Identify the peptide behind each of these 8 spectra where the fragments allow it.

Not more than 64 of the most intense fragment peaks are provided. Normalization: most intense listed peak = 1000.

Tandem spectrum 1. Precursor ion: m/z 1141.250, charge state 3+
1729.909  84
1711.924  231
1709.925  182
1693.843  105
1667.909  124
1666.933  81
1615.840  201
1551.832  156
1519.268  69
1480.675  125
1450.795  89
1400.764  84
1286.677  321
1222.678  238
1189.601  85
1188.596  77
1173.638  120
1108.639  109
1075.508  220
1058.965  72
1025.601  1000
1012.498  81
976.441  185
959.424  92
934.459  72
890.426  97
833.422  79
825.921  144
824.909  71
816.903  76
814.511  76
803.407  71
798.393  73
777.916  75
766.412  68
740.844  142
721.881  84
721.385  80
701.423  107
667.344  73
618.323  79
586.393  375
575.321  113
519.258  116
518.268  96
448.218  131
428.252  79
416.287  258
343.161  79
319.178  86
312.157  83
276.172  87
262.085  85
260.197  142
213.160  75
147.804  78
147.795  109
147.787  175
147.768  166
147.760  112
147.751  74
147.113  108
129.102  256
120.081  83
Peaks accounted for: -
Ranked matches: not identified

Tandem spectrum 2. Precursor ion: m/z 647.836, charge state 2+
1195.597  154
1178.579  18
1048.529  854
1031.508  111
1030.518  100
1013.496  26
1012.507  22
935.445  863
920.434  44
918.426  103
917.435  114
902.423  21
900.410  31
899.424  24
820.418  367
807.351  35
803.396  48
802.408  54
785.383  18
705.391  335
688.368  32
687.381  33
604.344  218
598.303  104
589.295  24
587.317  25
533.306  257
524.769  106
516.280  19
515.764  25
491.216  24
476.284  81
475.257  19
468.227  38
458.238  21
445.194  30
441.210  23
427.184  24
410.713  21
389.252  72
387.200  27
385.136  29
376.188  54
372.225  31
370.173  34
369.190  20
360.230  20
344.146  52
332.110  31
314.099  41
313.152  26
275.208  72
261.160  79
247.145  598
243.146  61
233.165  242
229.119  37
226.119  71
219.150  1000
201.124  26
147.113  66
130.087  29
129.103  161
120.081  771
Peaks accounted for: {"y1 +K": 147.113, "y2 +K": 275.208, "y3 +N": 389.252, "y4 +S": 476.284, "y5 +G": 533.306, "y6 +A": 604.344, "y7 +T": 705.391, "y8 +D": 820.418, "y8++": 410.713, "y9 +N[Deamidated]": 935.445, "y9++": 468.227, "y10 +L": 1048.529, "y10++": 524.769, "y11 +F": 1195.597, "y11++": 598.303, "b2 +VF": 247.145, "b3 +L": 360.230, "b4 +N[Deamidated]": 475.257, "y1-H2O": 129.103, "y1-NH3": 130.087, "y3-NH3": 372.225, "y5-NH3": 516.280, "y6-NH3": 587.317, "y7-H2O": 687.381, "y7-NH3": 688.368, "y8-H2O": 802.408, "y8-NH3": 803.396, "y9-H2O": 917.435, "y9-NH3": 918.426, "y10-H2O": 1030.518, "y10-NH3": 1031.508, "y10-H2O++": 515.764, "y11-NH3": 1178.579, "y11-H2O++": 589.295, "a2": 219.150, "internal-LN[Deamidated]-CO": 201.124, "internal-LN[Deamidated]": 229.119, "internal-FL-CO": 233.165, "internal-NK": 243.146, "internal-FL": 261.160, "internal-N[Deamidated]DT-H2O": 314.099, "internal-N[Deamidated]DT": 332.110, "internal-LN[Deamidated]D": 344.146, "internal-FLN[Deamidated]": 376.188, "internal-GSNK": 387.200, "internal-LN[Deamidated]DT": 445.194, "internal-FLN[Deamidated]D": 491.216, "F immonium": 120.081}
Ranked matches:
  VFLN[Deamidated]DTAGSNKK, firm, 99%

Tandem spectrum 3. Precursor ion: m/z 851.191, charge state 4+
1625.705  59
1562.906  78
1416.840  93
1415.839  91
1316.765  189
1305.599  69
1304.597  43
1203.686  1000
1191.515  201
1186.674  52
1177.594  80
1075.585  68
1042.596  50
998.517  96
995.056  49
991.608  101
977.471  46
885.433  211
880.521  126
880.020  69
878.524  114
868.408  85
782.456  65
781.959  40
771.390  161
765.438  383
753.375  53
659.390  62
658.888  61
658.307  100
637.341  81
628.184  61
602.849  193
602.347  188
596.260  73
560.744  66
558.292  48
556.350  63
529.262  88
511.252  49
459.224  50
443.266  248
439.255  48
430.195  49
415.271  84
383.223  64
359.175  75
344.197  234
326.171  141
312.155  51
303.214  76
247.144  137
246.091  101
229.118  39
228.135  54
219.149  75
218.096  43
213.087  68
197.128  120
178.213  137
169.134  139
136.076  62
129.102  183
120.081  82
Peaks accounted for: {"y2 +RK": 303.214, "y6": 765.438, "y6++": 383.223, "y7 +L": 878.524, "y8 +I": 991.608, "y10 +PD": 1203.686, "y10++": 602.347, "y11 +I": 1316.765, "y11++": 658.888, "y12 +V": 1415.839, "y13 +F": 1562.906, "y13++": 781.959, "y15++ +PV": 880.020, "b4": 430.195, "b5 +V": 529.262, "b6 +E": 658.307, "b7 +I": 771.390, "b8 +N": 885.433, "b9 +I": 998.517, "y1-H2O": 129.102, "b5-H2O": 511.252, "b7-H2O": 753.375, "b8-NH3": 868.408, "b15-NH3": 1625.705, "internal-PV-CO": 169.134, "internal-PV": 197.128, "internal-DP": 213.087, "internal-VF-CO": 219.149, "internal-IN": 228.135, "internal-VE": 229.118, "internal-VF": 247.144, "internal-DPV": 312.155, "internal-IPD": 326.171, "internal-PVF": 344.197, "internal-IPDI": 439.255, "internal-PVFV": 443.266, "internal-DPVF": 459.224, "internal-PVFVI": 556.350, "F immonium": 120.081, "y10++ iso1": 602.849, "y11++ iso1": 659.390, "y13++ iso1": 782.456, "y15++ iso1": 880.521, "y12 iso1": 1416.840}
Ranked matches:
  N[Deamidated]GEKVEINIGDNENDPVFVIPDILPHLDRK picked at isotope +1, fair, 80%
  N[Deamidated]GEKVEINIGDNEN[Deamidated]DPVFVIPDILPHLDRK, speculative, 5%

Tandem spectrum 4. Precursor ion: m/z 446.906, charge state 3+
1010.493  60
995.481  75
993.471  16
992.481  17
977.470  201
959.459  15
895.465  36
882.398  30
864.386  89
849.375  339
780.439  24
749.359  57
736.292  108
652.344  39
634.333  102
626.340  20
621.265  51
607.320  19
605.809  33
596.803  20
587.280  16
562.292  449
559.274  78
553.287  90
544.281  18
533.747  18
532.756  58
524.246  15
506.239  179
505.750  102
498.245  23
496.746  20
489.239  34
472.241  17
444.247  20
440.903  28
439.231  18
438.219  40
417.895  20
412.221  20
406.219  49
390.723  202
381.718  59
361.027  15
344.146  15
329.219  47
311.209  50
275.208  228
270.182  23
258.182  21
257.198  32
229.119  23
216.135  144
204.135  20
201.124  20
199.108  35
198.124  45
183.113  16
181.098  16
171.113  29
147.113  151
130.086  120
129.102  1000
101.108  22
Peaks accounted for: -
Ranked matches: no reliable match

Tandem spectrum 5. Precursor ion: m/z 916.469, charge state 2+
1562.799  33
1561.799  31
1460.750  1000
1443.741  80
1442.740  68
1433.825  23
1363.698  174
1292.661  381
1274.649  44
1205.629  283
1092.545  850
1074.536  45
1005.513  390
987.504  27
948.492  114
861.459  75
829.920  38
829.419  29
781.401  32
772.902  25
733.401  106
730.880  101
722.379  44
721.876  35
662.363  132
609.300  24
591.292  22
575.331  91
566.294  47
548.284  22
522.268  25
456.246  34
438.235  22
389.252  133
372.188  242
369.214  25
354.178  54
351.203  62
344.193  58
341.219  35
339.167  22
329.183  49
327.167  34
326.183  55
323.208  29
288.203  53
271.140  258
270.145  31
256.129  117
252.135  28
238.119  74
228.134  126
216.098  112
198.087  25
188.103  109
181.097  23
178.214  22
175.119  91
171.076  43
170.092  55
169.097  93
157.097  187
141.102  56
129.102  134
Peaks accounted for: {"y1 +R": 175.119, "y2 +L": 288.203, "y3 +T": 389.252, "y4 +W": 575.331, "y5 +S": 662.363, "y6 +A": 733.401, "y7 +Q": 861.459, "y8 +S": 948.492, "y9 +G": 1005.513, "y10 +S": 1092.545, "y11 +L": 1205.629, "y12 +S": 1292.661, "y13 +A": 1363.698, "y14 +P": 1460.750, "y14++": 730.880, "y15 +T": 1561.799, "y15++": 781.401, "y9-H2O": 987.504, "y10-H2O": 1074.536, "y12-H2O": 1274.649, "y14-H2O": 1442.740, "y14-H2O++": 721.876, "y16-H2O++": 829.920, "b7-H2O": 722.379, "internal-PA-CO": 141.102, "internal-PA": 169.097, "internal-SQ-CO": 188.103, "internal-SQ-H2O": 198.087, "internal-SQ": 216.098, "internal-PAS-H2O": 238.119, "internal-TPA-H2O": 252.135, "internal-PAS": 256.129, "internal-TPA": 270.145, "internal-PASL": 369.214, "internal-PASLS": 456.246, "y14-H2O iso1": 1443.741, "y15 iso1": 1562.799}
Ranked matches:
  [Acetyl]-IN[Deamidated]TPASLSGSQASWTLR, good, 90%

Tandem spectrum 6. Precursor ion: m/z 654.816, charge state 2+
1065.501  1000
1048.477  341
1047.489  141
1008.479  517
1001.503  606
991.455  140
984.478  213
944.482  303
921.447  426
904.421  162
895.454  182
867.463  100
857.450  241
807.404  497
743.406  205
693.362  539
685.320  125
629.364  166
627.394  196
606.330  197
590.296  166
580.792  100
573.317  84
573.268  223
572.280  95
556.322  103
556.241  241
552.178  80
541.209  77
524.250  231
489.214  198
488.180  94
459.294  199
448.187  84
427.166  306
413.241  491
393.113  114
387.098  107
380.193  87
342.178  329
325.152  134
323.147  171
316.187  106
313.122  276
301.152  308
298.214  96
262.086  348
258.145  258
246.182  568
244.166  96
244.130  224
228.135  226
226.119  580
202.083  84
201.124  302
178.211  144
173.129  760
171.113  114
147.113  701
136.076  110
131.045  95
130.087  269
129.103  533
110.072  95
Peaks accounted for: {"y1 +K": 147.113, "y2 +V": 246.182, "y4 +NV": 459.294, "y5 +M[Oxidation]": 606.330, "y6 +S": 693.362, "y7 +N": 807.404, "y8 +N": 921.447, "y9 +S": 1008.479, "y10 +G": 1065.501, "y1-H2O": 129.103, "y1-NH3": 130.087, "y6-CH4SO": 629.364, "y7-CH4SO": 743.406, "y8-CH4SO": 857.450, "y8-NH3": 904.421, "y9-CH4SO": 944.482, "y9-NH3": 991.455, "y10-CH4SO": 1001.503, "y10-H2O": 1047.489, "y10-NH3": 1048.477, "y10-H2O++": 524.250, "y11-H2O++": 580.792, "internal-LGS": 258.145, "internal-SM[Oxidation]NV": 448.187}
Ranked matches:
  [Acetyl]-SLGSNNSM[Oxidation]NVVK picked at isotope +1, good, 90%

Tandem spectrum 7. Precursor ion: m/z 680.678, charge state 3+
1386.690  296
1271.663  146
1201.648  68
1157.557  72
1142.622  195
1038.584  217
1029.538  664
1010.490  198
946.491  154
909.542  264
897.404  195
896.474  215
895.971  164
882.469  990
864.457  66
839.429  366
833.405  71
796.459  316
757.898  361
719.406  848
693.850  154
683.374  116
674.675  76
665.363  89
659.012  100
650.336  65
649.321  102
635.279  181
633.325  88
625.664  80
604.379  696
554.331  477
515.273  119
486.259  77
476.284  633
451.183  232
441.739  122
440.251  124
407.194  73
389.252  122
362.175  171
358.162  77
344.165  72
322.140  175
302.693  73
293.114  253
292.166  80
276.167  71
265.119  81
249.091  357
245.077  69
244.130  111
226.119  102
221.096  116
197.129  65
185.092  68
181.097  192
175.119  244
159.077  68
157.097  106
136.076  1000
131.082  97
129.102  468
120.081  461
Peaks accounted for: {"y1 +R": 175.119, "y2 +T": 276.167, "y3 +I": 389.252, "y4 +S": 476.284, "y5 +K": 604.379, "y5++": 302.693, "y6 +D": 719.406, "y7 +Y": 882.469, "y7++": 441.739, "y8 +F": 1029.538, "y8++": 515.273, "y9 +L": 1142.622, "y10 +E": 1271.663, "y11 +D": 1386.690, "y11++": 693.850, "y12++ +K": 757.898, "y13++ +Y": 839.429, "y14++ +L": 895.971, "y15++ +T": 946.491, "b2 +M[Oxidation]T": 249.091, "b3 +L": 362.175, "b7": 897.404, "b8 +L": 1010.490, "b9 +F": 1157.557, "y7-H2O": 864.457, "b2-CH4SO": 185.092, "b3-H2O": 344.165, "b7-CH4SO": 833.405, "a2": 221.096, "p-CH4SO+++": 659.012, "p-NH3+++": 674.675, "internal-KD": 244.130, "internal-DE": 245.077, "internal-YK": 292.166, "internal-DEL": 358.162, "internal-YKD": 407.194, "internal-KDEL": 486.259, "F immonium": 120.081, "Y immonium": 136.076, "y14++ iso1": 896.474}
Ranked matches:
  M[Oxidation]TLYKDELFYDKSITR picked at isotope +1, firm, 99%

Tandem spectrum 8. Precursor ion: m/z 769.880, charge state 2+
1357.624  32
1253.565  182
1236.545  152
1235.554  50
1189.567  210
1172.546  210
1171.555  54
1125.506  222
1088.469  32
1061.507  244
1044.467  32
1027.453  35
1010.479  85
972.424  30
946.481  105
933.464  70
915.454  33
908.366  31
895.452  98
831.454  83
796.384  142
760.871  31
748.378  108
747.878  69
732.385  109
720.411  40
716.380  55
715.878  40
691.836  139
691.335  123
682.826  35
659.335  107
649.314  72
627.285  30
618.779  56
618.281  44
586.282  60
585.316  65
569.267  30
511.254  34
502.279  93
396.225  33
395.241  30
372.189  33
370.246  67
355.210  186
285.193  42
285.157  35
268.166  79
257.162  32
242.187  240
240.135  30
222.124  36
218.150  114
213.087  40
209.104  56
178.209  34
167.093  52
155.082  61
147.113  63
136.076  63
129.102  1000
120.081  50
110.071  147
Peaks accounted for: {"y1 +K": 147.113, "y2 +A": 218.150, "y3 +H": 355.210, "y4 +F": 502.279, "y5 +M[Oxidation]": 649.314, "y6 +F": 796.384, "y7 +V": 895.452, "y8 +D": 1010.479, "y9 +D": 1125.506, "y10 +Q": 1253.565, "y10++": 627.285, "y11++ +K": 691.335, "y1-H2O": 129.102, "y5-CH4SO": 585.316, "y6-CH4SO": 732.385, "y7-CH4SO": 831.454, "y8-CH4SO": 946.481, "y9-CH4SO": 1061.507, "y10-CH4SO": 1189.567, "y10-H2O": 1235.554, "y10-NH3": 1236.545, "y10-H2O++": 618.281, "y10-NH3++": 618.779, "y11-CH4SO++": 659.335, "y11-NH3++": 682.826, "internal-KQD": 372.189, "H immonium": 110.071, "F immonium": 120.081, "y11++ iso1": 691.836}
Ranked matches:
  [Acetyl]-LKQDDVFM[Oxidation]FHAK picked at isotope +2, firm, 99%

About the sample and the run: Source species: Borreliella burgdorferi. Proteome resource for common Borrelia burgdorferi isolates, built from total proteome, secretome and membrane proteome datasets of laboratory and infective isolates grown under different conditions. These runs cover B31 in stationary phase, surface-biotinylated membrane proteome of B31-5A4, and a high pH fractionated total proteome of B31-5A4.